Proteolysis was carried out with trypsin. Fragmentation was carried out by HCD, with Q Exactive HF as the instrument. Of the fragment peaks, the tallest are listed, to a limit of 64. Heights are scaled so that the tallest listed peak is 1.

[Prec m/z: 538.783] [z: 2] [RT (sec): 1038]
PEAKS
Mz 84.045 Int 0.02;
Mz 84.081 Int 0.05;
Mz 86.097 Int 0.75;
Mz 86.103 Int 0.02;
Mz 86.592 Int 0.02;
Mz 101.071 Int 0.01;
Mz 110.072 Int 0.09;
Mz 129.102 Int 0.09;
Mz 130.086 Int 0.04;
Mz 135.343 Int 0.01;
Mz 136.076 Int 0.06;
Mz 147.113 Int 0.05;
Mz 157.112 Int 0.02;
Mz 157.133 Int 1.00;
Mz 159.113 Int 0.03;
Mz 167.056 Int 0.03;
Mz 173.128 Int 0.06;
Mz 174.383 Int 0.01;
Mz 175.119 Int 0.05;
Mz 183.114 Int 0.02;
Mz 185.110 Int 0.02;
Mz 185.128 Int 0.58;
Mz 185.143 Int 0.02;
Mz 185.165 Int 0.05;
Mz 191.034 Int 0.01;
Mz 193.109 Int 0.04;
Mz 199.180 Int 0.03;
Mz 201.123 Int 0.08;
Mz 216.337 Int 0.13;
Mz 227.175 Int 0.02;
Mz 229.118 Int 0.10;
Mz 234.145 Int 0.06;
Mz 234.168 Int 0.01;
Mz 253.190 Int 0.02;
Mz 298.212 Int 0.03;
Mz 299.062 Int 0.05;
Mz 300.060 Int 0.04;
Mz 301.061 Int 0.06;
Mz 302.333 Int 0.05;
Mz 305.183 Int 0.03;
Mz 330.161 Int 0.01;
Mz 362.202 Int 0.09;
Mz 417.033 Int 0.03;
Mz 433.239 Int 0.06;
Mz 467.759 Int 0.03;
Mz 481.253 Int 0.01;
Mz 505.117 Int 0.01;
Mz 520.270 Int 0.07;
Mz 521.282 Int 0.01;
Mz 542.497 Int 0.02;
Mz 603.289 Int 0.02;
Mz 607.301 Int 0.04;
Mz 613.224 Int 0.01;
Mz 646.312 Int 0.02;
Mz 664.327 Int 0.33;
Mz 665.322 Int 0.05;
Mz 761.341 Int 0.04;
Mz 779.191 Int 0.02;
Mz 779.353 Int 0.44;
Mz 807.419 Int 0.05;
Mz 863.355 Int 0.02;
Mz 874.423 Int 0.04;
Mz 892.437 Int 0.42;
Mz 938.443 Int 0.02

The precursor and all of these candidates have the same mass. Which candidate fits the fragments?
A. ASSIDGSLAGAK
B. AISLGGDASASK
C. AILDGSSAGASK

C, peptide AILDGSSAGASK.

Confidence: very strong
Peak identities: {"imm K-NH3": 84.081, "imm L/I": 86.097, "y1-H2O": 129.102, "y1-NH3": 130.086, "y1": 147.113, "a2": 157.133, "b2": 185.128, "int IL-CO": 199.180, "int LD-CO": 201.123, "int IL": 227.175, "int LD": 229.118, "y2": 234.145, "b3": 298.212, "y3": 305.183, "y4": 362.202, "y5": 433.239, "y6": 520.270, "y7": 607.301, "y8-H2O": 646.312, "y8": 664.327, "y9-H2O": 761.341, "y9": 779.353, "y10-H2O": 874.423, "y10": 892.437}